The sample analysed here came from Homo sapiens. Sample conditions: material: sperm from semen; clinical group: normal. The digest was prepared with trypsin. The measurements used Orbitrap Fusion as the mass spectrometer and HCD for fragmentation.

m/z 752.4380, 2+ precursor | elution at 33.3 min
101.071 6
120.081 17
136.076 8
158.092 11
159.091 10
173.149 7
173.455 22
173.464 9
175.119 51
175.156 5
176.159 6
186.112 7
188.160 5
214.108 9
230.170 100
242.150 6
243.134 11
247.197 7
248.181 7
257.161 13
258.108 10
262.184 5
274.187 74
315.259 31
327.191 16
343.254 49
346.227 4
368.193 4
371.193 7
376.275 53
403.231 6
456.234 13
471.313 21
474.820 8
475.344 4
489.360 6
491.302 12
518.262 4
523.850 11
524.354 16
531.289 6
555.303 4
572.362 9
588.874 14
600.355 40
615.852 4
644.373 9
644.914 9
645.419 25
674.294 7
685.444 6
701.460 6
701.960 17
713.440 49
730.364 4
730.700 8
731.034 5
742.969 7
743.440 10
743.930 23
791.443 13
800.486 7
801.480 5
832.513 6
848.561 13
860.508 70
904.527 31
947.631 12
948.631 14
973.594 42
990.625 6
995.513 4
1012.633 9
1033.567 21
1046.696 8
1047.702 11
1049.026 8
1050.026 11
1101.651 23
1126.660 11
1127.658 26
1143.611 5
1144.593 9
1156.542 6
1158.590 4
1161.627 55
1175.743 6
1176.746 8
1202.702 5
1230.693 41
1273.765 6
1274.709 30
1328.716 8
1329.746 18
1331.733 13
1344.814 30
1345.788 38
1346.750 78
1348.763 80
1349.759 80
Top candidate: (+229.16)-LQELFLQEVR (prob. 99%)
Modified residues: a TMT 6/10/11-plex tag on the N-terminus; Precursor error: -3.0 ppm; Share of listed intensity explained: 49%; Bonds covered: 9 of 9; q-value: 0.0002; Organism: Homo sapiens; Observed mass: 1502.861 Da
Fragment matches: 101.07 (imm Q); 120.08 (imm F); 158.09 (y1-NH3); 175.12 (y1); 230.17 (cleaved tag); 242.15 (internal LQ); 243.13 (internal EL); 257.16 (y2-NH3); 258.11 (internal QE); 274.19 (y2); 315.26 (a1); 343.25 (b1); 371.19 (internal QEL); 403.23 (y3); 471.31 (b2); 518.26 (internal QELF); 531.29 (y4); 572.36 (a3); 600.36 (b3); 644.37 (y5); 685.44 (a4); 713.44 (b4); 743.44 (precursor-H2O^2+); 743.93 (precursor-NH3^2+); 791.44 (y6); 832.51 (a5); 860.51 (b5); 904.53 (y7); 973.59 (b6); 1033.57 (y8); 1101.65 (b7); 1143.61 (y9-H2O); 1144.59 (y9-NH3); 1161.63 (y9); 1202.70 (a8); 1230.69 (b8)